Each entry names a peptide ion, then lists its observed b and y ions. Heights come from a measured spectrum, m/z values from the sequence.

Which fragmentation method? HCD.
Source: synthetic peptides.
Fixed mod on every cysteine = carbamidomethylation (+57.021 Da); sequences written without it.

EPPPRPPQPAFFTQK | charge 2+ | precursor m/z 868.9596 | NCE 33
147.113 15 y1
227.103 11 b2
275.171 9 y2
376.219 30 y3
523.287 17 y4
670.356 8 y5
707.385 7 y12^2+
755.912 38 y13^2+
804.438 100 y14^2+
838.446 15 y7
899.473 10 b8
1067.563 8 b10
1160.610 8 y10
1214.632 9 b11
1316.711 3 y11
1361.700 3 b12
1413.764 9 y12
1510.817 13 y13

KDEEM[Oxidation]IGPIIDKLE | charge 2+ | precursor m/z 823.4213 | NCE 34
148.060 14 y1
244.129 100 b2
261.145 29 y2
373.172 14 b3
389.239 49 y3
410.181 14 b7^2+
458.708 8 b8^2+
502.214 16 b4
504.266 45 y4
515.250 2 b9^2+
617.350 20 y5
649.250 20 b5
693.353 8 b12^2+
749.895 59 b13^2+
762.334 45 b6
819.355 45 b7
827.487 14 y7
884.509 26 y8
916.408 4 b8
997.593 10 y9
1029.492 61 b9
1142.576 41 b10
1144.628 4 y10
1257.603 35 b11
1385.698 6 b12
1517.740 2 y13

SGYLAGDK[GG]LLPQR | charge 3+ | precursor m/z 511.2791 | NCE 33
145.061 4 b2
175.119 12 y1
200.619 6 y3^2+
303.178 5 y2
308.124 21 b3
400.230 100 y3
421.208 4 b4
434.772 2 y6^2+
492.245 2 b5
492.285 1 y7^2+
510.261 2 b9^2+
513.314 29 y4
520.796 3 y8^2+
556.315 6 y9^2+
612.857 3 y10^2+
626.398 18 y5
664.294 1 b7
694.388 2 y11^2+
868.536 2 y6
906.432 3 b8
983.563 2 y7
1019.516 4 b9
1040.585 5 y8
1111.622 4 y9

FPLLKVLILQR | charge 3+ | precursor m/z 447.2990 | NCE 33
175.119 37 y1
245.128 12 b2
303.178 24 y2
358.213 6 b3
416.262 72 y3
435.300 16 y7^2+
491.842 7 y8^2+
529.346 61 y4
548.384 14 y9^2+
596.911 29 y10^2+
642.430 100 y5
698.460 5 b6
741.498 57 y6
869.593 20 y7
982.677 13 y8

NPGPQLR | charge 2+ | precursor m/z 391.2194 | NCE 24
175.119 9 y1
212.103 20 b2
257.161 8 y4^2+
269.124 2 b3
285.672 11 y5^2+
288.203 5 y2
334.198 100 y6^2+
416.262 5 y3
513.314 47 y4
570.336 44 y5
667.389 7 y6

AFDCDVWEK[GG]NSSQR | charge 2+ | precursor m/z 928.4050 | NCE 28
175.119 5 y1
219.113 7 b2
303.178 4 y2
334.140 10 b3
390.210 8 y3
477.242 15 y4
494.170 3 b4
574.776 4 y8^2+
591.284 28 y5
609.197 19 b5
624.310 1 y9^2+
708.266 17 b6
761.839 10 y11^2+
819.352 14 y12^2+
833.422 37 y6
892.886 3 y13^2+
894.345 10 b7
962.465 56 y7
1023.388 6 b8
1148.544 100 y8
1247.613 18 y9
1265.526 4 b9
1362.640 17 y10
1379.568 2 b10
1466.600 1 b11
1522.670 5 y11
1637.697 5 y12

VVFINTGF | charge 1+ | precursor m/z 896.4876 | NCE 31
166.086 4 y1
199.144 51 b2
223.108 3 y2
324.155 9 y3
346.213 100 b3
438.198 11 y4
459.297 10 b4
551.282 4 y5

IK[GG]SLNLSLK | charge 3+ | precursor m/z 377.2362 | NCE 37
147.113 100 y1
260.197 51 y2
347.229 78 y3
356.229 14 b2
443.261 29 b3
460.313 27 y4
556.345 8 b4
574.356 19 y5
687.440 3 y6
774.472 8 y7